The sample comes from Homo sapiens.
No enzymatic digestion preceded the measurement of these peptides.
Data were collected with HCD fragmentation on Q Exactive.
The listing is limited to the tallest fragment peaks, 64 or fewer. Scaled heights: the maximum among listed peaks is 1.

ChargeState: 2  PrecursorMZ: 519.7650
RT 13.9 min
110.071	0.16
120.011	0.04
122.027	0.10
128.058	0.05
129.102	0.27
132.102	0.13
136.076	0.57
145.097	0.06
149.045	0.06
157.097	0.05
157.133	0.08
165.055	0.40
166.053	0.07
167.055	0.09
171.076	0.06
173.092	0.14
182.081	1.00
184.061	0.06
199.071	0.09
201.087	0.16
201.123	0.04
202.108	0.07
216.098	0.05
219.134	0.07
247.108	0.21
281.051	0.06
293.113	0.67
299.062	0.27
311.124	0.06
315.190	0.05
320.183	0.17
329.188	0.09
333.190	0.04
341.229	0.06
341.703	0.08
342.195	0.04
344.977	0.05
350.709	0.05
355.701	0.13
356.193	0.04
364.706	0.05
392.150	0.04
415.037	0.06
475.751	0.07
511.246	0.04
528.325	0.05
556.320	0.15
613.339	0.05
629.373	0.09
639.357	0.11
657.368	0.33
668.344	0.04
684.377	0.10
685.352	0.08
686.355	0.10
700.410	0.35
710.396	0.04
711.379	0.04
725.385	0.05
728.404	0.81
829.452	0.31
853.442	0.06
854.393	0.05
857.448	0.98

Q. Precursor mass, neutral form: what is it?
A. In daltons, 1037.515, from (m/z − 1.00728) × 2.

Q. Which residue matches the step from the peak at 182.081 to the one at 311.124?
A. Here the gap is 129.043, a match for glutamate (E) with its residue mass of 129.043.

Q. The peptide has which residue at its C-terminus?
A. Tyrosine, written Y.

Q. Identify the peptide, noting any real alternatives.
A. ALRSQTAEY
P(correct): 0.99

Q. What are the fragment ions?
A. {"182.081": "y(1)+ +Y", "311.124": "y(2)+ +E", "854.393": "y(7)+", "341.229": "b(3)+ +ALR", "556.320": "b(5)+ +SQ", "657.368": "b(6)+ +T", "329.188": "b(6)++", "728.404": "b(7)+ +A", "364.706": "b(7)++", "857.448": "b(8)+ +E", "293.113": "y(2)-H2O+", "639.357": "b(6)-H2O+", "320.183": "b(6)-H2O++", "710.396": "b(7)-H2O+", "711.379": "b(7)-NH3+", "355.701": "b(7)-H2O++", "356.193": "b(7)-NH3++", "157.133": "a(2)+", "528.325": "a(5)+", "629.373": "a(6)+", "700.410": "a(7)+", "829.452": "a(8)+", "511.246": "precursor-NH3++", "145.097": "TA-CO internal", "173.092": "TA internal", "201.087": "AE internal", "216.098": "SQ internal", "136.076": "imm(Y)"}

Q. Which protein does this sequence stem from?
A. Deubiquitinase OTUD6B (OTUD6B, Q8N6M0), residues 178 to 186.